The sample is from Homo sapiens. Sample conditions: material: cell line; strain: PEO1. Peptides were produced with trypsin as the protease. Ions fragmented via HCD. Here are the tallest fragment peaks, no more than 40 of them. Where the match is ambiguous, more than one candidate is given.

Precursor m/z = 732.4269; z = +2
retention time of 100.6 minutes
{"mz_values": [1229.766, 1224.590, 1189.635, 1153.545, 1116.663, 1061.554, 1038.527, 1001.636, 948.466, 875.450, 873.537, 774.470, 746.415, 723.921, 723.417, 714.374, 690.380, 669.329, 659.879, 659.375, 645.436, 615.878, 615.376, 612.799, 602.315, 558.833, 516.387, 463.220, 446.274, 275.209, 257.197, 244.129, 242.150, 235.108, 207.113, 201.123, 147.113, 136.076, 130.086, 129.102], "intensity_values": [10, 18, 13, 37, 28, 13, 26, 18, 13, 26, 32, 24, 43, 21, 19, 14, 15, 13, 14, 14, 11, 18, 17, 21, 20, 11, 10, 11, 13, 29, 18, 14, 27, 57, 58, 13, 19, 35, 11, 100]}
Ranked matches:
- AYIN[Deamidated]KVEELKKK (almost certain, 99%)
Mods: deamidation on N4 | Formula: C67H114N16O20 | Calculated monoisotopic mass: 1462.8395 Da | Error: -0.2 ppm | Matched intensity: 70% | Protein match: Acyl-CoA-binding protein (DBI, P07108) | Protein positions: 73-84 | Organism: Homo sapiens
Interpreted peaks: 147.113 y1, 275.209 y2, 516.387 y4, 645.436 y5, 774.470 y6, 873.537 y7, 1001.636 y8, 1116.663 y9, 558.833 y9++, 615.376 y10++, 235.108 b2, 463.220 b4, 690.380 b6, 948.466 b8, 1061.554 b9, 1189.635 b10, 659.375 b11++, 129.102 y1-H2O, 130.086 y1-NH3, 257.197 y2-H2O, 207.113 a2, 723.417 prec-H2O++, 723.921 prec-NH3++, 244.129 internal N[Deamidated]K, 136.076 immonium Y, 615.878 y10++ iso1, 659.879 b11++ iso1
Probably mixed in: GALADYEGKDVATR (2+), giving 242.150 b3, 446.274 y4, 746.415 y7, 1038.527 y9, 1153.545 y10, 1224.590 y11